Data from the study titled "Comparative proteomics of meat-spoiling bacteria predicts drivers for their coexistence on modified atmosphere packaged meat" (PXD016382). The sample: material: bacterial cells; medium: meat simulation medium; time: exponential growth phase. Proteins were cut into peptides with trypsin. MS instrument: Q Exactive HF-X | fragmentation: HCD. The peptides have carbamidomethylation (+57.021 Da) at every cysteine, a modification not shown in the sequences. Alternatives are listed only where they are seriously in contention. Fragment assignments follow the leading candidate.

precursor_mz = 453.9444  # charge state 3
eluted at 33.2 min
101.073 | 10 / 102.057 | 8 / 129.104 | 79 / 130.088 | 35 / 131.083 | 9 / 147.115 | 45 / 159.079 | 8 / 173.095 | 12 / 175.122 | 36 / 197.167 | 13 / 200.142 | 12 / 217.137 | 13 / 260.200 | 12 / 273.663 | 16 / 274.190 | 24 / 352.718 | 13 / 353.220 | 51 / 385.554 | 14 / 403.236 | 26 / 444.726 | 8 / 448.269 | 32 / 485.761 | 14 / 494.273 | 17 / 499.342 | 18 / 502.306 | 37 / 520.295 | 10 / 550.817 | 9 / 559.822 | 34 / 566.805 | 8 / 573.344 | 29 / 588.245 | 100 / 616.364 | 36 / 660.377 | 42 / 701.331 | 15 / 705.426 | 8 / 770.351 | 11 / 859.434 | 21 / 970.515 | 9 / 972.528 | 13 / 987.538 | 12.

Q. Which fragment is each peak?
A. 147.115 = y1 +K; 260.200 = y2 +I; 559.822 = y9++; 616.364 = y10++ +I; 987.538 = b8; 494.273 = b8++; 550.817 = b9++ +I; 129.104 = y1-H2O; 130.088 = y1-NH3; 970.515 = b8-NH3; 485.761 = b8-NH3++; 448.269 = precursor-NH3+++; 102.057 = immonium E

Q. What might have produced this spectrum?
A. KIYREPAEIIK (confident, 99%)
Probable co-eluting peptide: RNDSDISAVEVR, 3+, precursor 454.24. Ions: 175.122 = y1; 274.190 = y2; 403.236 = y3; 502.306 = y4; 573.344 = y5; 588.245 = b5; 660.377 = y6; 701.331 = b6